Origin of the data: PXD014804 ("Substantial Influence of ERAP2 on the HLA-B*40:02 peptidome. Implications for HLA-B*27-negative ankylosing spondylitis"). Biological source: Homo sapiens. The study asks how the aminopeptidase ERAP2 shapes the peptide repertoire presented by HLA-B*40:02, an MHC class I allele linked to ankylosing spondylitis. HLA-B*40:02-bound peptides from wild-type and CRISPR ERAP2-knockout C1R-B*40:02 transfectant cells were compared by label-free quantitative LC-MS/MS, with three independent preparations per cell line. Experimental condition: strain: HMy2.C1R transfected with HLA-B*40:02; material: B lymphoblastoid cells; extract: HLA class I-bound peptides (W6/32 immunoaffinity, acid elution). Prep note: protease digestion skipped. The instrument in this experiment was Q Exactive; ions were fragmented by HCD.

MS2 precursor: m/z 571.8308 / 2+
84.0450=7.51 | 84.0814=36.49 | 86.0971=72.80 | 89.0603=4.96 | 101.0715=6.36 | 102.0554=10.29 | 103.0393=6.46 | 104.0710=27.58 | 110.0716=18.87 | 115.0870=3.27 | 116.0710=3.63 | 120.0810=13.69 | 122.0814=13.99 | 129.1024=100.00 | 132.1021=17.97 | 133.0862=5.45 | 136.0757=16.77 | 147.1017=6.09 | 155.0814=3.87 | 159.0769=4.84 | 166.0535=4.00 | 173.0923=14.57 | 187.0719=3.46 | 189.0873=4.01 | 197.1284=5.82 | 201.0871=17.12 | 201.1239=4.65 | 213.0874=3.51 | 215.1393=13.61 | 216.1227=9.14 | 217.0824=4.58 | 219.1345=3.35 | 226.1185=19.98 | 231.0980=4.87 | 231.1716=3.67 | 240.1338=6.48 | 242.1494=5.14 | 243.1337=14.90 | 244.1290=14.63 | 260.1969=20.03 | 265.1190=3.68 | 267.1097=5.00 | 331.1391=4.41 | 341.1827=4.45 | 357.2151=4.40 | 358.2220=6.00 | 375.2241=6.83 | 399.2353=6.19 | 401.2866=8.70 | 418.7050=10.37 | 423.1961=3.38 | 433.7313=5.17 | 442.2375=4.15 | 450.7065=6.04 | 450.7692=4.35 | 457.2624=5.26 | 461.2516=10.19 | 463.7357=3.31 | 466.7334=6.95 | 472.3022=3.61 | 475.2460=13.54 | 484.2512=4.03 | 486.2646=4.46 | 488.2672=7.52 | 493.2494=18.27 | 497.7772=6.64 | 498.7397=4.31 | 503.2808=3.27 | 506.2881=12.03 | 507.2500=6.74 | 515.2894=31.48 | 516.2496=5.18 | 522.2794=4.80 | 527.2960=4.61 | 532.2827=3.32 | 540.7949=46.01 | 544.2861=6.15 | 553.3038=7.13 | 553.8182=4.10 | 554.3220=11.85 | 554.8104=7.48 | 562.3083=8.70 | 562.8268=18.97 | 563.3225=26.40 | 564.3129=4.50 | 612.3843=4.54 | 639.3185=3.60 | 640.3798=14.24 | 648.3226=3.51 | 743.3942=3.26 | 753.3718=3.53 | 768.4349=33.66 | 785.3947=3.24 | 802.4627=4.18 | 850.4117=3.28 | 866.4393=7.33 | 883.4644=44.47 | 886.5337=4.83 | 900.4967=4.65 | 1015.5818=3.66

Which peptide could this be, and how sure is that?
LERQLQDKL
Estimated confidence: firm
Alternative assignments: none close

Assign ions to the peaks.
m/z 132.1021: y1+
m/z 260.1969: y2+
m/z 375.2241: y3+
m/z 503.2808: y4+
m/z 450.7692: y7++
m/z 515.2894: y8++
m/z 243.1337: b2+
m/z 399.2353: b3+
m/z 527.2960: b4+
m/z 640.3798: b5+
m/z 768.4349: b6+
m/z 883.4644: b7+
m/z 442.2375: b7++
m/z 506.2881: b8++
m/z 357.2151: y3-H2O+
m/z 866.4393: b7-NH3+
m/z 497.7772: b8-NH3++
m/z 215.1393: a2+
m/z 612.3843: a5+
m/z 562.8268: p-H2O++
m/z 563.3225: p-NH3++
m/z 84.0450: Imm-E-H2O
m/z 84.0814: Imm-K-NH3
m/z 86.0971: Imm-L/I
m/z 101.0715: Imm-Q
m/z 102.0554: Imm-E
Looks chimeric with: KEIEKDLRL, charge 2, m/z 572.34; its peaks: y3+ 401.2866, b6+ 743.3942, y7+ 886.5337, y8+ 1015.5818